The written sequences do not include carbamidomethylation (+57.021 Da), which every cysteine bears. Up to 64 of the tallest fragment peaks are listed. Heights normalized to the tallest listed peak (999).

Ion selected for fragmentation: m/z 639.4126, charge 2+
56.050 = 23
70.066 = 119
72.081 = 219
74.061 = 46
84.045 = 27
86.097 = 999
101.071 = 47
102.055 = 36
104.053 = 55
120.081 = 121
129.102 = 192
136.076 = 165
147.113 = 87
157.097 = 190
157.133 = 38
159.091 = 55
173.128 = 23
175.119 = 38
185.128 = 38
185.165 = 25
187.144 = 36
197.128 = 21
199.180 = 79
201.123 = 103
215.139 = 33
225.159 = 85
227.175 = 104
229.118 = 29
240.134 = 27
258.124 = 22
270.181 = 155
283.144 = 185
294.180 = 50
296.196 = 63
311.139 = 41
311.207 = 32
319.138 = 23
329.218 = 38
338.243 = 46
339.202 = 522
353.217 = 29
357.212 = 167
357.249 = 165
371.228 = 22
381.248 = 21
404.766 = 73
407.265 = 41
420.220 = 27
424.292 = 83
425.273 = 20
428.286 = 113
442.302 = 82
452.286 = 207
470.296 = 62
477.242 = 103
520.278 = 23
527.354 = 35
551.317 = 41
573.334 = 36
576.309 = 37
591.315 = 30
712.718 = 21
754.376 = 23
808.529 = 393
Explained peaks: 147.113 y1 +K | 357.249 y3 +PI | 428.286 y4 +A | 527.354 y5 +V | 808.529 y8 +PAL | 404.766 y8^2 | 157.097 b2 +GV | 270.181 b3 +L | 357.212 b4 +S | 470.296 b5 +L | 339.202 b4-H2O | 452.286 b5-H2O | 129.102 a2 | 329.218 a4 | 442.302 a5 | 157.133 internal AL-CO | 173.128 internal LS-CO | 185.128 internal AL | 201.123 internal LS | 381.248 internal PALV | 70.066 imm P | 72.081 imm V | 86.097 imm L/I
Candidates, best first:
* GVLSLPALVAPIK (firm)
Modified residues: none
Elemental formula: C61H108N14O15
Calculated monoisotopic mass: 1276.8119 Da
Bonds covered: 8 of 12
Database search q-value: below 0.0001
Order not shown by the fragments: G1-V2, P6-L8, P11-I12

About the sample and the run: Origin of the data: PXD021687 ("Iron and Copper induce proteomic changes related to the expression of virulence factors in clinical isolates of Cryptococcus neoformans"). The sample was prepared from Cryptococcus neoformans VNI. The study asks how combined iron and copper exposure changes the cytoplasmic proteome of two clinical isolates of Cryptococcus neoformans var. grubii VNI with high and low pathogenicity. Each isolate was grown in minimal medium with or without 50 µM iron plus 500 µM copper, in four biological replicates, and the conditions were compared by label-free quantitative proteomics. Sample details: strain: clinical isolate 2807 (VNI); material: cytoplasmic protein extract of yeast cells; medium: minimal medium. The proteins had been digested by trypsin. Acquired on Q Exactive HF.